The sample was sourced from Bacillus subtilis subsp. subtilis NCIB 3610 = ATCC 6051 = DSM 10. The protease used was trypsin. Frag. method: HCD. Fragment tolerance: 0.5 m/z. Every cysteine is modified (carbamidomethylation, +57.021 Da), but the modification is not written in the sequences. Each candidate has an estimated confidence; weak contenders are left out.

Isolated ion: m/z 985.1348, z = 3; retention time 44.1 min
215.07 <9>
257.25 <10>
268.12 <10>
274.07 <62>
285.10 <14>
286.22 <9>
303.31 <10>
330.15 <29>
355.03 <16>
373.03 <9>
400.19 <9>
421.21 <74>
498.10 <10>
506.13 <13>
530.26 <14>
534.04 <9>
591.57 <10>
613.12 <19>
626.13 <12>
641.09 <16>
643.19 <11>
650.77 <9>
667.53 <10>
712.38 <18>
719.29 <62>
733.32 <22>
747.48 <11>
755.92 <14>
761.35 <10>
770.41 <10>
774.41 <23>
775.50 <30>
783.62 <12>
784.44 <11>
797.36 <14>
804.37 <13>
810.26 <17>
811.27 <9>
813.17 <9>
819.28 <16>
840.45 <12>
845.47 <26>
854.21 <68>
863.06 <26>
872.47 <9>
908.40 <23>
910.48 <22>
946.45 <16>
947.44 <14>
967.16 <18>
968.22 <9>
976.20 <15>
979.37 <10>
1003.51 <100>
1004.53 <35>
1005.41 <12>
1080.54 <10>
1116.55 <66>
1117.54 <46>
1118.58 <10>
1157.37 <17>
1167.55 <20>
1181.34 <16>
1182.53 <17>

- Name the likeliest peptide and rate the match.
  VDGTMHACGHDFHTASIIGTAMLLNQR
Confidence in the match: 99%

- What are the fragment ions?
  b2 (215.07); y2-18 (285.10); y3-17 (400.19); y4 (530.26); b7 (712.38); b13^2+ (733.32); y6 (774.41); b15^2+ (819.28); y7 (845.47); b8-18 or b16-18^2+ (854.21); b16^2+ (863.06); b17-18^2+ (910.48); y8 (946.45); b18^2+ (976.20); precursor-18^3+ (979.37); y9 (1003.51); y10 (1116.55); y10 M+1 (1117.54); y21^2+ (1157.37); b11 (1181.34)

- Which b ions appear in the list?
  b2, b7, b11, b13, b15, b16 and b18.

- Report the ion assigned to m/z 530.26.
  m/z: 530.26 | Ion: y4 | Description: the last 4 residues (LNQR), charge 1+